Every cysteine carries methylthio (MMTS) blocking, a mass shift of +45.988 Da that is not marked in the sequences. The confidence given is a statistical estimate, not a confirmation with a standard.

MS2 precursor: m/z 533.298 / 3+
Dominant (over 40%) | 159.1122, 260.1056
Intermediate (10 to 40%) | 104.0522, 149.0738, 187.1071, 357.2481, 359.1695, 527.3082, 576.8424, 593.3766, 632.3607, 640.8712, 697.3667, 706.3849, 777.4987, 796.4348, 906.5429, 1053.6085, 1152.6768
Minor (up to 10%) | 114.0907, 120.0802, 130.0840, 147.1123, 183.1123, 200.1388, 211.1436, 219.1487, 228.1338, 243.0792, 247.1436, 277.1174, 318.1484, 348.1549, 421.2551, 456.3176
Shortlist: none found

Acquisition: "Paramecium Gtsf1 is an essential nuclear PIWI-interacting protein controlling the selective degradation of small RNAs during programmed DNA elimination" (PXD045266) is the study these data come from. Sample from Paramecium triaurelia. Conditions of this sample: strain: 51; material: whole cells; time: about 1.5 h before onset of autogamy; extract: anti-FLAG immunoprecipitation. The enzyme used for digestion was trypsin. Spectra were acquired on LTQ Orbitrap Elite.